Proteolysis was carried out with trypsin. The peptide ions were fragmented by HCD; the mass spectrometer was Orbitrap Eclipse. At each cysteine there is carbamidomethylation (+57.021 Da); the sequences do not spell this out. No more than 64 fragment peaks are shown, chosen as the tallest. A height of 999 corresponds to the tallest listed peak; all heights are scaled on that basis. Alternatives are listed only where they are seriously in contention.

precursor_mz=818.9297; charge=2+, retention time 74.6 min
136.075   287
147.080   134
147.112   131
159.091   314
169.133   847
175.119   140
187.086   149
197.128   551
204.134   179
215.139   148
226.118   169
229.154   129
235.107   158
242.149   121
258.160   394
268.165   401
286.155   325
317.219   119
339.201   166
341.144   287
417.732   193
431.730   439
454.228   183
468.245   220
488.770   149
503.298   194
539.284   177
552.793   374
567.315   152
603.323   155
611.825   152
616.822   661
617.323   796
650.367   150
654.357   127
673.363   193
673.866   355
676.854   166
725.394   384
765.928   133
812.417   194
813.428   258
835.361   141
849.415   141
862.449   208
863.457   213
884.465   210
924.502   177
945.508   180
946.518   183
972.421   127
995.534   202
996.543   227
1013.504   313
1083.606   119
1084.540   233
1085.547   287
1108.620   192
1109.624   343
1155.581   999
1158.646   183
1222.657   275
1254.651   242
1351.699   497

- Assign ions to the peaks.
  y1 +K = 147.112 | y2 +G = 204.134 | y3 +L = 317.219 | y4 +W = 503.298 | y5 +F = 650.367 | y6 +Y = 813.428 | y7 +A = 884.465 | y8 +E = 1013.504 | y9 +A = 1084.540 | y10 +A = 1155.581 | y11 +V = 1254.651 | y12 +P = 1351.699 | b2 +VW = 286.155 | a2 = 258.160 | int(VAA) = 242.149 | int(PVA) = 268.165 | int(PVAA) = 339.201 | int(PVAAEA) = 539.284 | Y immonium = 136.075 | W immonium = 159.091 | y9 M+1 = 1085.547

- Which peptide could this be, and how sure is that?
  VWPVAAEAYFWLGK
How sure: confident
Likely co-fragmented peptide: ARPSIEAHLEQILAITIEASYK, charge 3, m/z 818.45; its peaks: y4 = 468.245 | b6 = 654.357 | b7 = 725.394 | b8 = 862.449 | y8 = 924.502 | y9 = 995.534 | y10 = 1108.620